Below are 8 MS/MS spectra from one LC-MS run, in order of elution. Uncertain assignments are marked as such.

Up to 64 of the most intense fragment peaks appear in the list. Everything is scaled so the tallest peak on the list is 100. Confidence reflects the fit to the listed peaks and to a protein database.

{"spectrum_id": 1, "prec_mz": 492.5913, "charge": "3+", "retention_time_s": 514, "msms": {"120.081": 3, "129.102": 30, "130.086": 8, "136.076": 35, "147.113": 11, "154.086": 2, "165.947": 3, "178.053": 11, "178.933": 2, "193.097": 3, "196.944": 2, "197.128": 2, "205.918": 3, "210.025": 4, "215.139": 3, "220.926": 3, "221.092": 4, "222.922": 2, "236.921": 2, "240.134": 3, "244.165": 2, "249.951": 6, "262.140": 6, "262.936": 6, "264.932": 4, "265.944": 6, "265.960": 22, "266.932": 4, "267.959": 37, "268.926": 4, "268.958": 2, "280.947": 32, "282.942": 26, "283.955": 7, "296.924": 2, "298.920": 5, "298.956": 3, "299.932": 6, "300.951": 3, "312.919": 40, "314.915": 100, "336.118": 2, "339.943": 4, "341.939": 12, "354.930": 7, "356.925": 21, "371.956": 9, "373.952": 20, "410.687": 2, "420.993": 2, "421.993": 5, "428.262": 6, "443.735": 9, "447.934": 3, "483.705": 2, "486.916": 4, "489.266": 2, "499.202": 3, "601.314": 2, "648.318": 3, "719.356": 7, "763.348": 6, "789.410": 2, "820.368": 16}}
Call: KEEEIKTENLDK (probable)
PTMs: none
Backbone bonds with an ion: 4 of 11
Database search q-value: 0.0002
Organism: Homo sapiens
Peak annotations: 129.102: y1-18, 147.113: y1, 130.086: y1-17, 719.356: y6, 262.140: y2, 486.916: precursor-17^3, 240.134: b2-18, 499.202: b4-17, 489.266: y4

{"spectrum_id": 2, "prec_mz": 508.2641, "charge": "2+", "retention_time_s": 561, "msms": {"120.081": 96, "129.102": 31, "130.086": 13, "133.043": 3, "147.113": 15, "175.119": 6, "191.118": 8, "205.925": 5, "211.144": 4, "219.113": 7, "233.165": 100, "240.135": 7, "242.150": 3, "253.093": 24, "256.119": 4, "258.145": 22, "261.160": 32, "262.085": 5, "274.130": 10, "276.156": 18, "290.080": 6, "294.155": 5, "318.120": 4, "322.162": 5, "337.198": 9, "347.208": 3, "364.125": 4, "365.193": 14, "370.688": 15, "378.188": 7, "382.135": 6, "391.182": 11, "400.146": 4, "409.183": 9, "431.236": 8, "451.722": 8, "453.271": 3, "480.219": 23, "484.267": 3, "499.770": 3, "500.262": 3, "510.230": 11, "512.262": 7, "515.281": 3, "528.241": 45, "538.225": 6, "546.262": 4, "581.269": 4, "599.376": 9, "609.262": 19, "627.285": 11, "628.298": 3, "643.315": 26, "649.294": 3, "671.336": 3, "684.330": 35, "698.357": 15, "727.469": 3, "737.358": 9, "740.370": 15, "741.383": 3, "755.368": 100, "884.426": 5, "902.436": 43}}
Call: IFAGVHDEK (confident)
PTMs: none
Backbone bonds with an ion: 7 of 8
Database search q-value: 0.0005
Organism: Homo sapiens
Peak annotations: 755.368: y7, 233.165: a2, 120.081: imm F, 528.241: y4, 902.436: y8, 684.330: y6, 261.160: b2, 129.102: y1-18, 253.093: internal HD, 258.145: y2-18, 276.156: y2, 147.113: y1, 370.688: b7^2, 740.370: b7, 365.193: internal AGVH, 130.086: y1-17, 391.182: y3, 510.230: y4-18, 737.358: y7-18, 409.183: internal GVHD, 191.118: internal FA-28, 451.722: y8^2, 378.188: y7^2, 219.113: internal FA, 382.135: internal HDE, 294.155: internal GVH, 884.426: y8-18, 364.125: internal HDE-18

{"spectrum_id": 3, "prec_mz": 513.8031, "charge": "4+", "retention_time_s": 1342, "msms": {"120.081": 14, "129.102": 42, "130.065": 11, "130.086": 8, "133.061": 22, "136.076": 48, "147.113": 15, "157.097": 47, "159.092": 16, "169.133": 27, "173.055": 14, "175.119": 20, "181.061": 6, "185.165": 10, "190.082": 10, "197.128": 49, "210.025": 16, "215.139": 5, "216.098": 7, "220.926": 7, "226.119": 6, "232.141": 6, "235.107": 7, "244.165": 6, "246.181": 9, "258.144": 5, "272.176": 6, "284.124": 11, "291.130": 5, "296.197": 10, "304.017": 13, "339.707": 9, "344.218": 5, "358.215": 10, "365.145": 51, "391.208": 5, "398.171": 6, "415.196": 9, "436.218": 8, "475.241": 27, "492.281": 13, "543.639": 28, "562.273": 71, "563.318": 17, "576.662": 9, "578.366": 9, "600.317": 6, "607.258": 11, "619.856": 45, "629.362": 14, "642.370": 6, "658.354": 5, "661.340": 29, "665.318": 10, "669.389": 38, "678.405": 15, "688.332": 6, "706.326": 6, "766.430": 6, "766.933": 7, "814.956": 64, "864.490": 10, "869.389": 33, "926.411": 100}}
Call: KPVVPGHVLVC(cam)PLRPVER (confident)
PTMs: carbamidomethylation on C11
Backbone bonds with an ion: 9 of 17
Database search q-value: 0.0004
Organism: Homo sapiens
Peak annotations: 814.956: y14^2, 619.856: y10^2, 669.389: y11^2, 543.639: y14^3, 175.119: y1, 563.318: y9^2, 492.281: y12^3, 864.490: y15^2, 296.197: internal PVV, 358.215: b7^2, 576.662: y15^3, 578.366: b6, 766.933: y13^2 iso1, 766.430: y13^2, 642.370: b12^2, 391.208: internal VPGH

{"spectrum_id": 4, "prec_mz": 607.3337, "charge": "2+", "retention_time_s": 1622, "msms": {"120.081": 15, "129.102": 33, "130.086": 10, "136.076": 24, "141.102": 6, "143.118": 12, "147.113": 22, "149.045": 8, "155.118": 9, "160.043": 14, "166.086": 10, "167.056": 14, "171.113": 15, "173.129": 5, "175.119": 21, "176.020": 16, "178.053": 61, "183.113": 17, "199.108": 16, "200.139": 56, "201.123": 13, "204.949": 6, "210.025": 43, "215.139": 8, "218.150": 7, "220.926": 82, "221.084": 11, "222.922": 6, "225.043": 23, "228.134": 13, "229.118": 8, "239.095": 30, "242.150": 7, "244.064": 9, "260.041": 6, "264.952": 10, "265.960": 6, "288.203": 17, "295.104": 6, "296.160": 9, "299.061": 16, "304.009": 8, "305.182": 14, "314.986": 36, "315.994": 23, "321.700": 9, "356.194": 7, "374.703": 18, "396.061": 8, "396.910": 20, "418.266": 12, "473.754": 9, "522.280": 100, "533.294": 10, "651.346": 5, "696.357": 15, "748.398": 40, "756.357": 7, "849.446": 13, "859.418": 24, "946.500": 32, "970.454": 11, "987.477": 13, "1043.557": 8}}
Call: AVPPTPAYELR (confident)
PTMs: none
Backbone bonds with an ion: 7 of 10
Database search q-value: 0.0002
Organism: Homo sapiens
Peak annotations: 522.280: y9^2, 748.398: y6, 946.500: y8, 136.076: imm Y, 175.119: y1, 374.703: y6^2, 288.203: y2, 171.113: b2, 849.446: y7, 143.118: a2, 296.160: internal PPT, 473.754: y8^2, 1043.557: y9, 651.346: y5

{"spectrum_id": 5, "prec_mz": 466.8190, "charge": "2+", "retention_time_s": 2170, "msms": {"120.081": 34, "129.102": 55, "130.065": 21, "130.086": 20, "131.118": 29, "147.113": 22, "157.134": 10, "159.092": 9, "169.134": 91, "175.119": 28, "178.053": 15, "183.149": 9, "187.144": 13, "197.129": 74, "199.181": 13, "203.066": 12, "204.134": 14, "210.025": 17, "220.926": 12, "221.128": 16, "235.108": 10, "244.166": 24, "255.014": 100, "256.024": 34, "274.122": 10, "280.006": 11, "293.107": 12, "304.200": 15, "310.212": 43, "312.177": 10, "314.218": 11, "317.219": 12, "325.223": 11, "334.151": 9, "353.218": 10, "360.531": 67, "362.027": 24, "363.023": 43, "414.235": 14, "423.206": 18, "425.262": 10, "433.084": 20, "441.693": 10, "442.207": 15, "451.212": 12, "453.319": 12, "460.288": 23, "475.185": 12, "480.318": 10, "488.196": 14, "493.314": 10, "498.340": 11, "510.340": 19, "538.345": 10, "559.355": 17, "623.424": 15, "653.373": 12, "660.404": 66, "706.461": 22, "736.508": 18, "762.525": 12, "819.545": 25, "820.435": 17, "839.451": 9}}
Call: KKVIAVFK (possible)
Peak annotations: 129.102: y1-18, 120.081: imm F, 147.113: y1, 130.086: y1-17
Probable second peptide in the scan: ISDEDWDIIHR (3+, m/z 466.89): 175.119: y1, 312.177: y2, 425.262: y3, 538.345: y4, 653.373: y5, 839.451: y6

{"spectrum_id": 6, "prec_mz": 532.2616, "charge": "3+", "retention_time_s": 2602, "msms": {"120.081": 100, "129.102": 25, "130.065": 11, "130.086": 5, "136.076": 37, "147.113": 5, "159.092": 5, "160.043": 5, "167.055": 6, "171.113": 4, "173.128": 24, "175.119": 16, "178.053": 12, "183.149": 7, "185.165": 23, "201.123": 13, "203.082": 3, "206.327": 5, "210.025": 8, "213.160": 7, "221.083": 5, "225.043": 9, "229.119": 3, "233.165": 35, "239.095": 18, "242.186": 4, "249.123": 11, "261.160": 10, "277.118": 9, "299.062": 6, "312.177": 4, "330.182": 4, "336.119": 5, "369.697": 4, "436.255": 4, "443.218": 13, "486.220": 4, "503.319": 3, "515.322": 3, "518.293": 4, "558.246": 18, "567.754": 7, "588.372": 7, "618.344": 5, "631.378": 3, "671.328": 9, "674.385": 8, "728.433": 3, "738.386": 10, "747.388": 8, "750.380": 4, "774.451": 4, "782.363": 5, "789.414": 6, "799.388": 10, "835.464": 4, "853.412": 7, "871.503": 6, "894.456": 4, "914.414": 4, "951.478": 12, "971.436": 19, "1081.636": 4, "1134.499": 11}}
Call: FLSLYGDQIDMHR (confident)
PTMs: none
Backbone bonds with an ion: 10 of 12
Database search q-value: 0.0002
Organism: Homo sapiens
Peak annotations: 120.081: imm F, 136.076: imm Y, 233.165: a2, 173.128: internal LS-28, 971.436: y8, 558.246: y4, 175.119: y1, 443.218: y3, 201.123: internal LS, 1134.499: y9, 261.160: b2, 799.388: y6, 671.328: y5, 567.754: y9^2, 336.119: internal YGD, 782.363: y6-17, 914.414: y7, 486.220: y8^2, 330.182: b3-18, 312.177: y2, 229.119: internal ID

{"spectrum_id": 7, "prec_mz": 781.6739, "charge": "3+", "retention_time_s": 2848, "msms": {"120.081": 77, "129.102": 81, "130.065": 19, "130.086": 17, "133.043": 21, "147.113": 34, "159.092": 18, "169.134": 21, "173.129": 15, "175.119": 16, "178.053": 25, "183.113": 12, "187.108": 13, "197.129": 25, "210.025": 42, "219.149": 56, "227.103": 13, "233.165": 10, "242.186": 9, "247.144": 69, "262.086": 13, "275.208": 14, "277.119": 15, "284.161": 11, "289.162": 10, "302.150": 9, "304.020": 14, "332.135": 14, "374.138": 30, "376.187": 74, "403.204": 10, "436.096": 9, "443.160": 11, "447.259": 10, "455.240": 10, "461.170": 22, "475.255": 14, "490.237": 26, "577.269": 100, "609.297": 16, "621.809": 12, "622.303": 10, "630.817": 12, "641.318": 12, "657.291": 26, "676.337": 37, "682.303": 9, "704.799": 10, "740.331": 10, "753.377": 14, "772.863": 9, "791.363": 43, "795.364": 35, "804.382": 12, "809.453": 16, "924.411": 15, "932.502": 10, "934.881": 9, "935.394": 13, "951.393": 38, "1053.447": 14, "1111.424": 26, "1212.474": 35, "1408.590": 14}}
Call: VFEVPEM(ox)SPVTC(cam)C(cam)DVSSNNR (confident)
PTMs: oxidation on M7, carbamidomethylation on C12 and carbamidomethylation on C13
Backbone bonds with an ion: 14 of 19
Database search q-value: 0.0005
Organism: Homo sapiens
Peak annotations: 577.269: y5, 120.081: imm F, 376.187: b3, 247.144: b2, 219.149: a2, 791.363: y7, 951.393: y8, 676.337: y6, 1212.474: y10, 374.138: internal PEM(ox), 1111.424: y9, 657.291: internal PEM(ox)SPV, 490.237: y4, 197.129: internal VP, 461.170: internal PEM(ox)S, 133.043: imm C(cam), 169.134: internal VP-28, 175.119: y1, 277.119: internal FE, 475.255: b4, 1408.590: y12, 187.108: internal VS, 227.103: internal PE, 262.086: internal TC(cam), 284.161: internal SPV, 403.204: y3, 447.259: a4, 704.799: y12^2, 289.162: y2, 436.096: internal C(cam)C(cam)D, 934.881: y16^2

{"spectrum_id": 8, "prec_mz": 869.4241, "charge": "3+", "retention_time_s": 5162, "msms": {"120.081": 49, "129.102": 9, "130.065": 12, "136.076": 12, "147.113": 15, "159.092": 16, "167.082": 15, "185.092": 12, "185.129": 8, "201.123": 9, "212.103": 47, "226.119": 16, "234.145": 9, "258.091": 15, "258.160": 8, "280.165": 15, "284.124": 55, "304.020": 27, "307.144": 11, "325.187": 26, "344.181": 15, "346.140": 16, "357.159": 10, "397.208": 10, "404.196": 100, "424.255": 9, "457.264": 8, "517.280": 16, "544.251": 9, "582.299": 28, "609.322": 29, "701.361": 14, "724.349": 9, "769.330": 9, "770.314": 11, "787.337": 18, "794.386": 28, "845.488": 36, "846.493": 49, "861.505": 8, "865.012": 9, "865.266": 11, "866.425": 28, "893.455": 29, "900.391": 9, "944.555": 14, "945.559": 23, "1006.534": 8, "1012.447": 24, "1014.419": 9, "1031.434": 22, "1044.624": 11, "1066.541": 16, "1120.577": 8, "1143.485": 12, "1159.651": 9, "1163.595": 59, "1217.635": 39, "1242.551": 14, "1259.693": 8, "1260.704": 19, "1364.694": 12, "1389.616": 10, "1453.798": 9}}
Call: AGTAGWNEPQMVFPNIVNYLPC(cam)K (confident)
PTMs: carbamidomethylation on C22
Backbone bonds with an ion: 14 of 22
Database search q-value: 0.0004
Organism: Homo sapiens
Peak annotations: 404.196: y3, 120.081: imm F, 212.103: b3-18, 1217.635: y10, 609.322: y10^2, 893.455: y7, 794.386: y6, 325.187: internal PNI, 1012.447: b10, 787.337: b8, 226.119: internal PQ, 159.092: imm W, 517.280: y4, 147.113: y1, 258.091: internal PC(cam), 701.361: internal PNIVNY, 1242.551: b12, 136.076: imm Y, 1143.485: b11, 1364.694: y11, 307.144: y2, 770.314: b8-17, 1389.616: b13, 357.159: internal PQM, 769.330: b8-18, 129.102: y1-18, 424.255: internal PNIV, 544.251: b6, 1006.534: y8, 1120.577: y9

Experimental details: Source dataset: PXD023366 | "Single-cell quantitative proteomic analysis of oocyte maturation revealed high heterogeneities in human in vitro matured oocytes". In terms of species, the sample is from Homo sapiens. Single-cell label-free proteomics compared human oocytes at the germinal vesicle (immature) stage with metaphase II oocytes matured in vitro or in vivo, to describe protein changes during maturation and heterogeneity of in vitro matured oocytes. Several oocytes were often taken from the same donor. Sample details: material: oocyte (single cell); time: metaphase II; treatment: in vivo maturation. The peptides come from proteins digested with trypsin. The spectra come from Q Exactive HF, and fragmentation was by HCD.